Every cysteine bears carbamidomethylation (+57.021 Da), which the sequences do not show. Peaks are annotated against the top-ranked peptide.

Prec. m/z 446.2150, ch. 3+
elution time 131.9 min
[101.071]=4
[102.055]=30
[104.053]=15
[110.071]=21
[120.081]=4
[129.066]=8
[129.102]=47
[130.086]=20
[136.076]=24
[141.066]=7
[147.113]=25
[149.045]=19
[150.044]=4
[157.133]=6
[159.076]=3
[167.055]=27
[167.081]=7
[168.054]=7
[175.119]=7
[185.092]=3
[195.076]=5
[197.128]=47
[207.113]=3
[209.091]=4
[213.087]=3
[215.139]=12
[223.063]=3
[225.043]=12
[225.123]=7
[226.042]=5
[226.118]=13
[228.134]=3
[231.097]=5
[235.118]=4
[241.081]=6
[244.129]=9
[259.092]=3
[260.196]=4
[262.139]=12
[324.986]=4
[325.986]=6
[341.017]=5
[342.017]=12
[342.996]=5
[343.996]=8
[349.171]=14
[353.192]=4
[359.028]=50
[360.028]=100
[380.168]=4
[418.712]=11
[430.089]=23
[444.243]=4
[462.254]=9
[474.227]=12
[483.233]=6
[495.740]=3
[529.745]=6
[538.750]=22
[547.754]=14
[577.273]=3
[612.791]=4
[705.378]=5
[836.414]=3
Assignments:
129.102: y(1)-H2O+
102.055: a(1)+
147.113: y(1)+
538.750: y(9)-H2O++
130.086: y(1)-NH3+
104.053: Imm-M
349.171: y(3)+
547.754: y(9)++
215.139: a(2)+
474.227: y(8)-H2O++
262.139: y(2)+
418.712: y(7)++
462.254: y(4)+
244.129: y(2)-H2O+
225.123: b(2)-H2O+
483.233: y(8)++
705.378: y(6)+
353.192: y(6)++
444.243: y(4)-H2O+
836.414: y(7)+
Proposed peptides:
* ELEEMDKLSDK (firm, 99%)
Error: +0.3 ppm; Matched intensity: 36%; Backbone bonds with an ion: 8 of 10; From protein: BMA-MYO-3 (Bma-myo-3, A0A1P6BIP7); Position in protein: 859-869; Neutral mass: 1335.623 Da

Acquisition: Sample source (organism): Brugia malayi. Sample conditions: material: whole worms; time: adult male; treatment: PNGase F deglycosylation in 18O water; extract: total tryptic peptides (no enrichment). The sample was digested using trypsin. Analysis was carried out on Q Exactive.